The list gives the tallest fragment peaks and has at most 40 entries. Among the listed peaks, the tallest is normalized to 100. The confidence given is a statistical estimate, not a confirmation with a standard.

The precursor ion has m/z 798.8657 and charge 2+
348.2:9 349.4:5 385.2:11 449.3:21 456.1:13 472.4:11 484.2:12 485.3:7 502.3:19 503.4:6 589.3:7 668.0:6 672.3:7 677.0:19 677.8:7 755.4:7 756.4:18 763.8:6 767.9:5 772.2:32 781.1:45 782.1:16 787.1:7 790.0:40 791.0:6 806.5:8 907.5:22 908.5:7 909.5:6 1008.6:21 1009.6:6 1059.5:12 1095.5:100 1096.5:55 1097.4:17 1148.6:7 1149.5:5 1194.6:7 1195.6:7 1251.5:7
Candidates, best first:
#1 EDTGVSTTDEITSNK	99%
Mods: none; Mass error: +0.4 ppm; Share of listed intensity explained: 65%; Backbone bonds with an ion: 9 of 14; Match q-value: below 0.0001; Precursor neutral mass: 1595.717 Da
Labelled peaks:
* 348.2 = y(3)
* 385.2 = b(4)-H2O
* 449.3 = y(4)
* 484.2 = b(5)-H2O
* 502.3 = b(5)
* 503.4 = b(5) iso1
* 589.3 = b(6)
* 668.0 = y(13)-H2O²⁺
* 672.3 = b(7)-H2O
* 677.0 = y(13)²⁺
* 790.0 = p-H2O²⁺
* 806.5 = y(7)
* 907.5 = y(8)
* 908.5 = y(8) iso1
* 1008.6 = y(9)
* 1009.6 = y(9) iso1
* 1095.5 = y(10)
* 1096.5 = y(10) iso1
* 1148.6 = b(11)
* 1149.5 = b(11) iso1
* 1194.6 = y(11)
* 1195.6 = y(11) iso1
* 1251.5 = y(12)

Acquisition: Species listed for the study: Bathymodiolus thermophilus and Bathymodiolus azoricus. Recorded for this sample: material: gill tissue. Digest: trypsin. The fragment scans are low resolution (about ±0.5 m/z).